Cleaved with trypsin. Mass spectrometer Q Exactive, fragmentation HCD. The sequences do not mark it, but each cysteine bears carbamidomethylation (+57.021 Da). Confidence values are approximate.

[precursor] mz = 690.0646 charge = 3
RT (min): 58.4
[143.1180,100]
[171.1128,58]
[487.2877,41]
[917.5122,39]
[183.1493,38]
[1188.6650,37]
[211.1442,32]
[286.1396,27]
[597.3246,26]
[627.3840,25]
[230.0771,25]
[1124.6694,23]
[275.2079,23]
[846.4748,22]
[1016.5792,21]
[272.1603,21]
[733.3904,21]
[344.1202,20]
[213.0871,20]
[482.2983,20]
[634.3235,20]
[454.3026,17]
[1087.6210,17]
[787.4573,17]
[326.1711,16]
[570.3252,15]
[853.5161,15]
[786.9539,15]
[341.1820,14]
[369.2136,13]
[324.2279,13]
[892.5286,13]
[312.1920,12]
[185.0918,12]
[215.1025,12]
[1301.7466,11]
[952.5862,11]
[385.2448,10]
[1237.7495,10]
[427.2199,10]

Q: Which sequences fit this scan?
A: AVDPLTGLITAVALVM[+15.9949]PDKK (99%)

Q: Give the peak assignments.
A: 143.1180 -> a2, 171.1128 -> b2, 183.1493 -> internal-PL-CO, 185.0918 -> internal-DP-CO, 211.1442 -> internal-PL, 213.0871 -> internal-DP, 215.1025 -> internal-VD, 272.1603 -> internal-LTG, 275.2079 -> y2, 286.1396 -> b3, 312.1920 -> internal-PLT, 326.1711 -> internal-DPL, 341.1820 -> internal-PDK, 369.2136 -> internal-PLTG, 385.2448 -> internal-LTGL, 427.2199 -> internal-DPLT, 482.2983 -> internal-PLTGL, 487.2877 -> y4, 570.3252 -> y5-CH4SO, 597.3246 -> b6, 634.3235 -> y5, 733.3904 -> y6, 786.9539 -> y15(2+), 787.4573 -> y15(2+) isotope, 846.4748 -> y7, 853.5161 -> y8-CH4SO, 917.5122 -> y8, 952.5862 -> y9-CH4SO, 1016.5792 -> y9, 1087.6210 -> y10, 1124.6694 -> y11-CH4SO, 1188.6650 -> y11, 1237.7495 -> y12-CH4SO, 1301.7466 -> y12

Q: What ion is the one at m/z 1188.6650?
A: You are looking at y11 at m/z 1188.6650, which corresponds to the last 11 residues (TAVALVMPDKK), charge 1+.

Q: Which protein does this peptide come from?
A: Hdig domain protein (COPRO5265_1124, B5Y9I6, Coprothermobacter proteolyticus), residues 108 to 127.

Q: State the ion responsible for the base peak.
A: For m/z 143.1180, the assignment is a2: the first 2 residues (AV), charge 1+, minus CO.

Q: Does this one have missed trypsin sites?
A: 1, after K19.